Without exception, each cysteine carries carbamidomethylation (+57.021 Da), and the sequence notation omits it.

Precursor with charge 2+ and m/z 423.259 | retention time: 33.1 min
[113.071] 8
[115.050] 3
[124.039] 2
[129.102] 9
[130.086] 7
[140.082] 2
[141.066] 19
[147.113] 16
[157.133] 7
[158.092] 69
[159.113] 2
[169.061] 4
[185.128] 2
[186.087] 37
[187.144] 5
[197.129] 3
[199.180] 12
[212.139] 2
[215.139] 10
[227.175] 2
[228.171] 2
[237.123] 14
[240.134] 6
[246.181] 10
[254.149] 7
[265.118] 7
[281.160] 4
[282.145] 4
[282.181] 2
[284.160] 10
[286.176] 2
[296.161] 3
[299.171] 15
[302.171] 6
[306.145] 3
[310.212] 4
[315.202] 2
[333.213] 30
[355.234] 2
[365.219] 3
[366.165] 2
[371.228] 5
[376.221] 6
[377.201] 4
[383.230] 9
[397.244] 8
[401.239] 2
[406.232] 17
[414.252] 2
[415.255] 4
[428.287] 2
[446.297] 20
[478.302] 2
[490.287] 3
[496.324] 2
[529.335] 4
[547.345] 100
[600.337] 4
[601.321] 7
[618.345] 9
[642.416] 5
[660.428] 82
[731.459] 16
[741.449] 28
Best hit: NAITLSVK (almost certain)
PTMs: none | Monoisotopic mass: 844.5018 Da | Protein match: Proline-rich protein 5 (PRR5, P85299) | Location: 154-161
Identified fragments:
[113.071] 8 = none
[115.050] 3 = none
[124.039] 2 = none
[129.102] 9 = y1-H2O
[130.086] 7 = y1-NH3
[140.082] 2 = none
[141.066] 19 = none
[147.113] 16 = y1
[157.133] 7 = internal AI-CO
[158.092] 69 = a2
[159.113] 2 = none
[169.061] 4 = b2-NH3
[185.128] 2 = internal AI
[186.087] 37 = b2
[187.144] 5 = none
[197.129] 3 = none
[199.180] 12 = none
[212.139] 2 = none
[215.139] 10 = y4-NH3^2
[227.175] 2 = none
[228.171] 2 = y2-H2O
[237.123] 14 = none
[240.134] 6 = none
[246.181] 10 = y2
[254.149] 7 = none
[265.118] 7 = none
[281.160] 4 = b3-H2O
[282.145] 4 = b3-NH3
[282.181] 2 = none
[284.160] 10 = internal TLS-H2O
[286.176] 2 = internal AIT
[296.161] 3 = none
[299.171] 15 = b3
[302.171] 6 = internal TLS
[306.145] 3 = none
[310.212] 4 = none
[315.202] 2 = y3-H2O
[333.213] 30 = y3
[355.234] 2 = none
[365.219] 3 = none
[366.165] 2 = none
[371.228] 5 = none
[376.221] 6 = none
[377.201] 4 = none
[383.230] 9 = none
[397.244] 8 = none
[401.239] 2 = internal TLSV
[406.232] 17 = none
[414.252] 2 = prec-H2O^2
[415.255] 4 = internal ITLS
[428.287] 2 = y4-H2O
[446.297] 20 = y4
[478.302] 2 = none
[490.287] 3 = none
[496.324] 2 = none
[529.335] 4 = y5-H2O
[547.345] 100 = y5
[600.337] 4 = b6
[601.321] 7 = none
[618.345] 9 = none
[642.416] 5 = y6-H2O
[660.428] 82 = y6
[731.459] 16 = y7
[741.449] 28 = none

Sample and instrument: Sample organism: Homo sapiens. Cleaved with trypsin. Ion dissociation was performed by HCD.